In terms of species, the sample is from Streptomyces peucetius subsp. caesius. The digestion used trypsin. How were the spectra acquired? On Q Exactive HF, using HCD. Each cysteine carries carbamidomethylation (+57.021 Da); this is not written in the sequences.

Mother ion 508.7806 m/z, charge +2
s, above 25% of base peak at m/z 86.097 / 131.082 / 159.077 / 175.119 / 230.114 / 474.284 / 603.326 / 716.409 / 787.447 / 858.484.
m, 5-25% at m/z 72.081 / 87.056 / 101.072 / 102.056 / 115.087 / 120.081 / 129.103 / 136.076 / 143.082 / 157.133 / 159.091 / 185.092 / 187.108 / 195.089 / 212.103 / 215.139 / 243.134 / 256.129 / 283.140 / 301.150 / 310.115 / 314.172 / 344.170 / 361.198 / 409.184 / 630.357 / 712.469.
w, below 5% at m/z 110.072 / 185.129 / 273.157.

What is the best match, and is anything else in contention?
SAAALELWR
Confidence in the match: 99%

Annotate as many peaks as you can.
Imm-L/I: 86.097
Imm-E: 102.056
internal-AA-CO: 115.087
a2: 131.082
internal-AA: 143.082
internal-AL-CO: 157.133
b2: 159.077
Imm-W: 159.091
y1: 175.119
internal-AL: 185.129
b3-H2O: 212.103
internal-LE-CO: 215.139
b3: 230.114
internal-LE: 243.134
a4: 273.157
b4-H2O: 283.140
b4: 301.150
internal-ALE: 314.172
y2-NH3: 344.170
y2: 361.198
y3: 474.284
y4: 603.326
y5: 716.409
y6: 787.447
y7: 858.484

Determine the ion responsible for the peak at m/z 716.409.
The peak at m/z 716.409 is the ion y5, which here means the last 5 residues (LELWR), charge 1+.

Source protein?
Precorrin-8X methylmutase (OGH68_10420, A0ABY6IKN1), residues 115 to 123.

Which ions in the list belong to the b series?
b2, b3 and b4.

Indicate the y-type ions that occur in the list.
y1, y2, y3, y4, y5, y6 and y7.